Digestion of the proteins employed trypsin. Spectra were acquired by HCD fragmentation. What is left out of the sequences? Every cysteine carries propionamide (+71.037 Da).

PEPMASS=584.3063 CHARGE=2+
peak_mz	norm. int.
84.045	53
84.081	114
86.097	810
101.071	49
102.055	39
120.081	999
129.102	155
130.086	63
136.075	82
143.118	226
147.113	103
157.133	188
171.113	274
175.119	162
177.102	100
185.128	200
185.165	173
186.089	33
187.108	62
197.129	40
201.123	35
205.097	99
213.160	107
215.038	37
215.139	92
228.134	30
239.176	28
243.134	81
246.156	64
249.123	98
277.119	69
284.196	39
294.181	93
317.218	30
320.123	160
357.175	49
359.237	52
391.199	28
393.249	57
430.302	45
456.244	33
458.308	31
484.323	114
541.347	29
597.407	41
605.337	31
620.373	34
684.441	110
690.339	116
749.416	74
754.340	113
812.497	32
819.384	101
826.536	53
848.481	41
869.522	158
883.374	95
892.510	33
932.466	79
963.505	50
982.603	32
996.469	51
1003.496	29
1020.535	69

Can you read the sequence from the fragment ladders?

Charge 2+ and m/z 584.3063 put the neutral mass of the precursor at 1166.598 Da.

We read the y series from the C-terminus, starting from water plus a proton (19.018):
y1 147.113: +128.095 = K
y2 294.181: +147.068 = F
y3 393.249: +99.068 = V
y5 620.373: +227.124 = a mass that would fit A + R, or L/I + N, or Q + V
y6 749.416: +129.043 = E
y7 848.481: +99.065 = V
y8 963.505: +115.024 = D
y9 1020.535: +57.030 = G
Subtracting the last y ion from MH+: 147.07 = F

b ions in order from the N-terminus, measured from a proton (1.007):
b2 205.097: +204.090 = a mass that would fit F + G
b3 320.123: +115.026 = D

Partial sequence: FGDVE{227.124}VFK.

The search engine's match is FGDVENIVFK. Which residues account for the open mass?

- NI: calculated 227.127, observed 227.124
Calculated mass 1166.597 Da; observed 1166.598 Da.

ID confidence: 0.99
Ion assignments: {"147.113": "y1", "294.181": "y2", "393.249": "y3", "620.373": "y5", "749.416": "y6", "848.481": "y7", "963.505": "y8", "1020.535": "y9", "205.097": "b2", "320.123": "b3", "129.102": "y1-H2O", "130.086": "y1-NH3", "177.102": "a2", "185.165": "int. IV-CO", "213.160": "int. IV", "228.134": "int. NI", "357.175": "int. ENI", "456.244": "int. VENI", "84.045": "imm(E-H2O)", "84.081": "imm(K-NH3)", "86.097": "imm(L/I)", "102.055": "imm(E)", "120.081": "imm(F)"}